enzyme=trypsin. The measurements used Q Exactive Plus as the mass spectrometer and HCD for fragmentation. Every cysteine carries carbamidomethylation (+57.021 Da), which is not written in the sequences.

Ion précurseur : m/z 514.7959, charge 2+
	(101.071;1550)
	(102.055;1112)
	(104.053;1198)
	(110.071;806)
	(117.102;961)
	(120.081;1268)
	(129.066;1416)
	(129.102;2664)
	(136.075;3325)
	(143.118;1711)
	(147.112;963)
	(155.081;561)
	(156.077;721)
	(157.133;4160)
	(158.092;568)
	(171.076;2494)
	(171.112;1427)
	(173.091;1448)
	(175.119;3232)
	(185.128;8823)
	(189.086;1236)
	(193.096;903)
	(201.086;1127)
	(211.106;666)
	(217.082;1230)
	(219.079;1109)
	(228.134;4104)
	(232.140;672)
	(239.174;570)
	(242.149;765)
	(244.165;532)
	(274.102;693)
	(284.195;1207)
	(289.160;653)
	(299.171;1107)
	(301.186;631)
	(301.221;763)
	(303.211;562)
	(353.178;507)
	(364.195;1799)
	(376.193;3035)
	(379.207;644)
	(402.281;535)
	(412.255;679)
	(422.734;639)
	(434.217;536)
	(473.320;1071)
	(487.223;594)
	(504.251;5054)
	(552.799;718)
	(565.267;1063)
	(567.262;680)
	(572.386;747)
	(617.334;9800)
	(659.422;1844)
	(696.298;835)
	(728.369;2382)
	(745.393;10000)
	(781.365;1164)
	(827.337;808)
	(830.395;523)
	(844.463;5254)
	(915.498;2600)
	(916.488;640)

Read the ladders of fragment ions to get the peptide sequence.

Since the precursor at m/z 514.7959 has charge 2+, its neutral mass is 1027.577 Da.

y series, C-terminal residue first, counted from water plus a proton (19.018):
y1 175.119: +156.101 = R
y2 289.160: +114.041 = N
y3 376.193: +87.033 = S
y4 504.251: +128.058 = Q
y5 617.334: +113.083 = L/I
y6 745.393: +128.059 = Q
y7 844.463: +99.070 = V
y8 915.498: +71.035 = A
Step from the last y ion to MH+: 113.09 = L/I

b series | from N-terminus | start H+ (1.007):
b2 185.128: +184.121 = a gap that may be A + L/I (this step gives no order)
b3 284.195: +99.067 = V
b4 412.255: +128.060 = Q

The matched sequence, LAVQLQSNR, has a theoretical mass of 1027.577 Da. Note that the steps do not separate L from I.

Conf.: firm
Peak labels:
175.119,y1 +R
289.160,y2 +N
376.193,y3 +S
504.251,y4 +Q
617.334,y5 +L
745.393,y6 +Q
844.463,y7 +V
422.734,y7^2
915.498,y8 +A
185.128,b2 +LA
284.195,b3 +V
412.255,b4 +Q
158.092,y1-NH3
487.223,y4-NH3
728.369,y6-NH3
364.195,y6-H2O^2
157.133,a2
143.118,int. AV-CO
171.112,int. AV
228.134,int. VQ
242.149,int. QL
299.171,int. AVQ
101.071,imm. Q